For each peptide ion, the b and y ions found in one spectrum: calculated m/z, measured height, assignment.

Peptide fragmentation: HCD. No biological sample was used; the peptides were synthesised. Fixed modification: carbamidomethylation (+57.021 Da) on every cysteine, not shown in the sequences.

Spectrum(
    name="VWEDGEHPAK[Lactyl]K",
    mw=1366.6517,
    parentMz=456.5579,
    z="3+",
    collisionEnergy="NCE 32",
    mass_to_charge=[147.113,258.163,286.155,326.692,347.229,415.198,418.266,419.725,477.238,515.319,541.759,634.799,652.378,781.420,838.442,953.469,1082.511],
    i=[10000,6641,3518,1266,3491,3757,432,2100,2795,9663,5034,5312,461,100,410,3264,2174],
    ann=["y1","y4++","b2","y5++","y2","b3","y3","y7++","y8++","y4","y9++","y10++","y5","y6","y7","y8","y9"]
)

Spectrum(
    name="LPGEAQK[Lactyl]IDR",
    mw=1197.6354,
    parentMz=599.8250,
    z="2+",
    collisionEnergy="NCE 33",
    mass_to_charge=[175.119,211.144,268.166,290.146,397.208,401.725,403.230,468.245,494.757,543.283,603.346,731.405,796.420,802.442,931.484,988.506,1024.531,1085.559],
    i=[1322,732,228,574,322,93,575,114,57,10000,765,1149,259,1996,948,5239,96,1505],
    ann=["y1","b2","b3","y2","b4","y6++","y3","b5","y8++","y9++","y4","y5","b7","y6","y7","y8","b9","y9"]
)

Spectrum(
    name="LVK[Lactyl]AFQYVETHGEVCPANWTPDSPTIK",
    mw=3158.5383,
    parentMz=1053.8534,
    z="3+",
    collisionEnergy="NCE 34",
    mass_to_charge=[147.113,213.160,260.197,273.168,361.245,379.208,413.276,458.297,484.313,545.329,631.381,660.356,663.838,757.409,858.457,922.503,1044.536,1158.579,1229.616,1326.669,1474.200,1574.785,1673.853],
    i=[886,1484,1290,302,265,172,5527,3599,1603,4573,517,534,324,10000,3491,300,2017,1823,630,3301,139,337,301],
    ann=["y1","b2","y2","y5++","y3","y7++","b3","y4","b4","y5","b5","y6","y12++","y7","y8","b7","y9","y10","y11","y12","y25++","b13","b14"]
)

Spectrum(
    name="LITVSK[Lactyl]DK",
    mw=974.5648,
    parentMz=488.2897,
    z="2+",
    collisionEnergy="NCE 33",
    mass_to_charge=[147.113,227.175,262.140,328.223,462.256,514.324,549.288,648.356,749.404,862.488],
    i=[3628,3667,1190,666,1261,1021,4641,2006,10000,840],
    ann=["y1","b2","y2","b3","y3","b5","y4","y5","y6","y7"]
)

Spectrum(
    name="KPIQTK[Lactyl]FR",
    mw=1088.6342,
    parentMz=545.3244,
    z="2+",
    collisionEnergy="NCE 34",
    mass_to_charge=[175.119,226.155,322.187,339.239,376.208,432.751,467.298,481.277,522.303,568.345,623.351,751.410,768.461,864.494,915.530,961.547],
    i=[595,822,312,570,46,83,56,2247,482,94,1965,5415,113,4363,125,10000],
    ann=["y1","b2","y2","b3","y5++","y6++","b4","y7++","y3","b5","y4","y5","b6","y6","b7","y7"]
)

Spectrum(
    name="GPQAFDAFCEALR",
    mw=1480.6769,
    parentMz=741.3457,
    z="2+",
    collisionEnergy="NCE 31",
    mass_to_charge=[155.081,175.119,283.140,288.203,354.177,359.240,488.283,600.279,648.313,795.382,834.378,866.419,981.446,1128.514,1199.551,1327.610],
    i=[2223,10000,3010,194,891,1041,679,267,1375,2805,183,2620,4915,5098,4231,229],
    ann=["b2","y1","b3","y2","b4","y3","y4","y10++","y5","y6","b8","y7","y8","y9","y10","y11"]
)

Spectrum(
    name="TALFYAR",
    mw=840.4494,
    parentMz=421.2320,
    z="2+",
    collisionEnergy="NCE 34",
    mass_to_charge=[173.092,175.119,246.156,409.219,556.288,669.372,740.409],
    i=[5845,8813,953,4954,10000,8960,1750],
    ann=["b2","y1","y2","y3","y4","y5","y6"]
)

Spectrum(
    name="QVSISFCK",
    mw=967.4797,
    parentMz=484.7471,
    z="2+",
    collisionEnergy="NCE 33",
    mass_to_charge=[147.113,228.134,271.126,307.143,315.166,454.212,541.244,654.328,741.360,822.381,840.428],
    i=[5034,1534,277,7114,493,2246,10000,1079,6538,211,564],
    ann=["y1","b2","y4++","y2","b3","y3","y4","y5","y6","b7","y7"]
)

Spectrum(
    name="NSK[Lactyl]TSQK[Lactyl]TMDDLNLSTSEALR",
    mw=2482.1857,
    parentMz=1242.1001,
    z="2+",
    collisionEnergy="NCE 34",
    mass_to_charge=[175.119,359.240,402.198,575.315,676.362,763.394,876.479,990.521,1103.605,1218.632,1333.659,1464.700,1565.748,1765.864],
    i=[7817,4575,10000,4678,5498,8901,5449,4727,5820,7373,5078,6221,9526,5000],
    ann=["y1","y3","b3","y5","y6","y7","y8","y9","y10","y11","y12","y13","y14","y15"]
)

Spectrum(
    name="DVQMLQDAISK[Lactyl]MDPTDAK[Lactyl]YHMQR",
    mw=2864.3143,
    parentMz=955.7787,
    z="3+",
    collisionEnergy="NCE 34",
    mass_to_charge=[175.119,215.103,303.178,343.161,434.218,474.202,560.764,571.277,587.286,611.288,659.814,715.344,717.328,734.340,882.906,1005.493,1120.520,1196.567,1221.568,1318.621,1433.648,1564.688,1764.804,1851.836],
    i=[2856,3367,890,7192,1348,1915,241,2273,505,515,1654,215,750,2218,537,3259,1388,312,598,10000,2898,1776,449,1083],
    ann=["y1","b2","y2","b3","y3","b4","y8++","y4","b5","y9++","y10++","b6","y11++","y5","y13++","y7","y8","y19++","y9","y10","y11","y12","y13","y14"]
)

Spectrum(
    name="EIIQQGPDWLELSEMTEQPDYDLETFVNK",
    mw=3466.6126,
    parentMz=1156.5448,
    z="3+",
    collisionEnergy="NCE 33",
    mass_to_charge=[147.113,243.134,261.156,356.218,360.224,484.277,507.293,608.340,612.335,669.357,670.822,737.383,850.467,881.436,965.494,1067.516,1128.557,1180.600,1243.584,1309.642,1340.637,1422.726,1468.695,1597.738,1698.786],
    i=[1153,4351,3850,1239,1747,800,2686,3552,1237,1012,848,2046,1591,763,1267,2834,1833,1631,735,2007,10000,439,764,483,643],
    ann=["y1","b2","y2","b3","y3","b4","y4","y5","b5","b6","y11++","y6","y7","b8","y8","b9","y9","b10","y10","b11","y11","b12","y12","y13","y14"]
)